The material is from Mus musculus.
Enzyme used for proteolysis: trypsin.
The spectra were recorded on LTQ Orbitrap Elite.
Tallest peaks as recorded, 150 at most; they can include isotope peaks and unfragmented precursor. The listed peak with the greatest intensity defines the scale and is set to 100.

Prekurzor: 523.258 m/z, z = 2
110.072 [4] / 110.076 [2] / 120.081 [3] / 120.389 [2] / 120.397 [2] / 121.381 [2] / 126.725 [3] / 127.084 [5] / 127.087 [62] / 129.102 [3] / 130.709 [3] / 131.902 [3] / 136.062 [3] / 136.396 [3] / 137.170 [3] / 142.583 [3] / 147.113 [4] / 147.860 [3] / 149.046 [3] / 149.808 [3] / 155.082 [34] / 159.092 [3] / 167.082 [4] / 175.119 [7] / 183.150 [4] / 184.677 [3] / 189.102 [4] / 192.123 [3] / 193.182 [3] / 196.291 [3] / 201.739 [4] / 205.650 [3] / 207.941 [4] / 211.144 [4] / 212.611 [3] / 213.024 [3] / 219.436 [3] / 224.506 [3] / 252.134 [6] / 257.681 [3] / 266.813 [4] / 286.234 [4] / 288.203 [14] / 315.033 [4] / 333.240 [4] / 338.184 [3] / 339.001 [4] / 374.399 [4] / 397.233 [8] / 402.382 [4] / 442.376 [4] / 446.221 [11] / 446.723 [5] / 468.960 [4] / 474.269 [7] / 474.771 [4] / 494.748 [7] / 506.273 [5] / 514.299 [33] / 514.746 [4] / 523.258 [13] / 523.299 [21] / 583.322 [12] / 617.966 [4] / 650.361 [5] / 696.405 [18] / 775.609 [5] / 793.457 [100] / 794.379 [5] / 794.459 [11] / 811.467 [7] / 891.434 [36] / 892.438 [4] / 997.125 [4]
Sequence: GPPLS[+79.9663]PEIR, probability 0.99
Modified residues: phosphorylation on S5
Calculated monoisotopic mass: 1044.5005 Da
Share of listed intensity explained: 67%
Cleavages seen: 6 of 8
From protein: Chromosome alignment-maintaining phosphoprotein 1 (Champ1, Q8K327)
Species: Mus musculus
Cleavage: one end was not made by the enzyme
Residues the ladder does not order: L4-S5, P6-E7
Fragment annotation: y1 at 175.119; y2 at 288.203; y4 at 514.299; y6 at 794.379; y7 at 891.434; y7^2+ at 446.221; y8^2+ at 494.748; b2 at 155.082; b3 at 252.134; y5-H3PO4 at 583.322; y6-H3PO4 at 696.405; y7-H3PO4 at 793.457; y7-H3PO4^2+ at 397.233; a2 at 127.087; precursor-H3PO4^2+ at 474.269; precursor-NH3^2+ at 514.746; precursor^2+ at 523.258; internal PL-CO at 183.150; internal PL at 211.144; y7^2+ M+1 at 446.723; precursor-H3PO4^2+ M+1 at 474.771; y7-H3PO4 M+1 at 794.459; y7 M+1 at 892.438